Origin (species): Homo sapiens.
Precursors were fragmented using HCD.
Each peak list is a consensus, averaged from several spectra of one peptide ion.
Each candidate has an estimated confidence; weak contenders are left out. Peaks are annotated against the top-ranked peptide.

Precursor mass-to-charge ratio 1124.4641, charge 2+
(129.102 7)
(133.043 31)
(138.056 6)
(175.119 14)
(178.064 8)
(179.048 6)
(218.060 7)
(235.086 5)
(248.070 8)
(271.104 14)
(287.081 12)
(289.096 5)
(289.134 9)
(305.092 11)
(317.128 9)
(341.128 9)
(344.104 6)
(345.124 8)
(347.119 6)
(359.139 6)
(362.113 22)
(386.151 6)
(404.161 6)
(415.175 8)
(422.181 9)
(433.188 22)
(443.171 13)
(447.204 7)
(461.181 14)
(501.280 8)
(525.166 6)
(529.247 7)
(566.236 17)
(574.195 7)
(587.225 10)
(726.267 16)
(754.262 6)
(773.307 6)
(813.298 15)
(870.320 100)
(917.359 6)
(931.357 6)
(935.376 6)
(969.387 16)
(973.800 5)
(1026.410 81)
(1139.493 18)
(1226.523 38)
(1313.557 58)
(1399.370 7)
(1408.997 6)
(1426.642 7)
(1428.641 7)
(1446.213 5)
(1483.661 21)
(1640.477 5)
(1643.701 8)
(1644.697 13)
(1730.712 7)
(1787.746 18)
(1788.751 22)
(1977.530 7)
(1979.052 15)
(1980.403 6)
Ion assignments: [(175.119, "y1"), (422.181, "y3"), (566.236, "y5"), (726.267, "y6"), (813.298, "y7"), (870.320, "y8"), (969.387, "y9"), (1026.410, "y10"), (1139.493, "y11"), (1226.523, "y12"), (1313.557, "y13"), (1426.642, "y14"), (1483.661, "y15"), (1643.701, "y16"), (1730.712, "y17"), (1787.746, "y18"), (305.092, "b3"), (362.113, "b4"), (461.181, "b5"), (935.376, "b10"), (287.081, "b3-H2O"), (344.104, "b4-H2O"), (443.171, "b5-H2O"), (587.225, "b7-H2O"), (917.359, "b10-H2O"), (433.188, "a5"), (218.060, "internal C[Carbamidomethyl]G"), (248.070, "internal SC[Carbamidomethyl]"), (317.128, "internal C[Carbamidomethyl]GV"), (404.161, "internal SC[Carbamidomethyl]GV"), (133.043, "immonium C(cam)"), (1644.697, "y16 iso1"), (1788.751, "y18 iso1")]
Top candidate: GSC[Carbamidomethyl]GVGSC[Carbamidomethyl]GISSLGVGSC[Carbamidomethyl]GSSC[Carbamidomethyl]R
Confidence: very high, 99%
Formula: C83H142N30O35S4
Intensity explained: 75%
Cleavages seen: 18 of 22